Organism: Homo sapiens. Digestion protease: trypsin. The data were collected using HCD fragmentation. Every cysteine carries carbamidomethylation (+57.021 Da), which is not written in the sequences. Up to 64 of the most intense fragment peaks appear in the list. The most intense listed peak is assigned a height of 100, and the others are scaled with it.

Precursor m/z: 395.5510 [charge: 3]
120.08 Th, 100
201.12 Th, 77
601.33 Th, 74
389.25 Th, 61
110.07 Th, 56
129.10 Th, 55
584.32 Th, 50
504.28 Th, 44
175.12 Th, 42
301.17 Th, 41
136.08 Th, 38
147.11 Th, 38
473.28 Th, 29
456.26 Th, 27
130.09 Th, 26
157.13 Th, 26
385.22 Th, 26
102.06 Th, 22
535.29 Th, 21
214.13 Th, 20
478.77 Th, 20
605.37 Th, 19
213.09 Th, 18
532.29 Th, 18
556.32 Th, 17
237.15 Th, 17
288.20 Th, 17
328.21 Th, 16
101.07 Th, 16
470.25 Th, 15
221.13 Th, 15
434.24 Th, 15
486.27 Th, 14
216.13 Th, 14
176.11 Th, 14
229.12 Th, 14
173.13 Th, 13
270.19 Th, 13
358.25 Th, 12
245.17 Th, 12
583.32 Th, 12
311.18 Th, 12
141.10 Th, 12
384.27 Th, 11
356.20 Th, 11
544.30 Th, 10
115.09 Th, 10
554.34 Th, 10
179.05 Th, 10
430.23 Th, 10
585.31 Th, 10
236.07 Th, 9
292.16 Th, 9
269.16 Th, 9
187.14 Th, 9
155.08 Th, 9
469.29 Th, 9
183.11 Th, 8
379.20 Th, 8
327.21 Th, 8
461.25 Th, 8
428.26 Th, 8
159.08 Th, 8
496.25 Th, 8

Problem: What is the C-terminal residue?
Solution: That is arginine (R).

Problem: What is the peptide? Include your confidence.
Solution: {"DLRAQPDTLR": 0.99}

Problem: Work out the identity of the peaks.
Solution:
m/z 175.12: y1
m/z 288.20: y2
m/z 389.25: y3
m/z 504.28: y4
m/z 601.33: y5
m/z 301.17: y5++
m/z 478.77: y8++
m/z 229.12: b2
m/z 385.22: b3
m/z 456.26: b4
m/z 584.32: b5
m/z 270.19: y2-H2O
m/z 486.27: y4-H2O
m/z 583.32: y5-H2O
m/z 292.16: y5-H2O++
m/z 470.25: y8-NH3++
m/z 201.12: a2
m/z 428.26: a4
m/z 556.32: a5
m/z 356.20: internal-RAQ
m/z 469.29: internal-LRAQ
m/z 101.07: imm. Q

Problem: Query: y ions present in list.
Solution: y1, y2, y3, y4, y5 and y8.

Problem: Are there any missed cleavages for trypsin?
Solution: The peptide has 1, after R3.